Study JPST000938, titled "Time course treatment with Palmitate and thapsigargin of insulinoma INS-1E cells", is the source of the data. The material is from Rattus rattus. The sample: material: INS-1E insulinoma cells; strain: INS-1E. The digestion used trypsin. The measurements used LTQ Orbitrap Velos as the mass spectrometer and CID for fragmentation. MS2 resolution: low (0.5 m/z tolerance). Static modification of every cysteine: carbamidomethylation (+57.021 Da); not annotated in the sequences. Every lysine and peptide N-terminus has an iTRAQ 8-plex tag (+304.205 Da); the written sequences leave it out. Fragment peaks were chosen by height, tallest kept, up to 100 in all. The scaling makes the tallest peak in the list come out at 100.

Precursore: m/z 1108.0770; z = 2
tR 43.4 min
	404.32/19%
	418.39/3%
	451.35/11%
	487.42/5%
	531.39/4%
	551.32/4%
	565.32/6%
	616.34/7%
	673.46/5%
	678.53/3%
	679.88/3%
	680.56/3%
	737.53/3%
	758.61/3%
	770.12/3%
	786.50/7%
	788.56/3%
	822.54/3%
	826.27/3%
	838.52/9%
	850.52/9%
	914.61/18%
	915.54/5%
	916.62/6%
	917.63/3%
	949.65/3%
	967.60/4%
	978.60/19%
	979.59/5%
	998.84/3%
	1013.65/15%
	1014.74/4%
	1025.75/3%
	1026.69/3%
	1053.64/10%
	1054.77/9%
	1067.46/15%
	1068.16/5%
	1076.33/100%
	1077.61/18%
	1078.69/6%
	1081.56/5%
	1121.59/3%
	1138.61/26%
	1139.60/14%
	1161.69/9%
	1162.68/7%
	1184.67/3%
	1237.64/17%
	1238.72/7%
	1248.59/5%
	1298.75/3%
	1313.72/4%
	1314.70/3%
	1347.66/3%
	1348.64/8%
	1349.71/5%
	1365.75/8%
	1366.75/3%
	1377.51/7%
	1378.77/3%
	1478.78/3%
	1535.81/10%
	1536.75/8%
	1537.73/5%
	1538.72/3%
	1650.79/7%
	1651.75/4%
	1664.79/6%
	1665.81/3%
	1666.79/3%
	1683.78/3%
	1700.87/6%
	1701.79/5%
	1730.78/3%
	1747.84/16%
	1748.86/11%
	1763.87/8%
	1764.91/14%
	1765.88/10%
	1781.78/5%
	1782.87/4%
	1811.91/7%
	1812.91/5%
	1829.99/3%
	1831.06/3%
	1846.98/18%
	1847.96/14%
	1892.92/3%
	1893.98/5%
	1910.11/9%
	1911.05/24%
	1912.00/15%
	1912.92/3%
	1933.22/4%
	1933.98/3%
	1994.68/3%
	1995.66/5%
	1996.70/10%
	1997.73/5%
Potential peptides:
#1 VM[+15.9949]EGLQVGNECLNK | 90%
Elemental formula: C79[13C]14H159N25[15N]2O30S2
Theoretical neutral mass: 2214.1598 Da
Matched intensity: 41%
Backbone bonds with an ion: 13 of 13
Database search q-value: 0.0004
Protein: Charged multivesicular body protein 6 (Chmp6, A0A8I6AQ75)
Location: 100-113
Annotation:
* 1138.61 = y7
* 978.60 = b6
* 404.32 = b1
* 1077.61 = b7
* 1237.64 = y8
* 1747.84 = b13-NH3
* 1764.91 = b13
* 1139.60 = y7 13C
* 1748.86 = b13-NH3 13C
* 451.35 = y1
* 1765.88 = b13 13C
* 1535.81 = y11
* 838.52 = y4
* 850.52 = b5
* 1348.64 = y9-NH3
* 1365.75 = y9
* 1536.75 = y11 13C
* 1811.91 = y13
* 1238.72 = y8 13C
* 1650.79 = b12
* 565.32 = y2
* 1078.69 = b7 13C
* 1537.73 = b11
* 1812.91 = y13 13C
* 979.59 = b6 13C
* 1248.59 = b9
* 1081.56 = y6
* 1651.75 = b12 13C
* 551.32 = b2
* 967.60 = y5
* 1366.75 = y9 13C
* 737.53 = b4
* 1121.59 = y7-NH3
* 678.53 = y3
* 822.54 = a5
* 1478.78 = y10
* 1347.66 = y9-H2O
* 1538.72 = b11 13C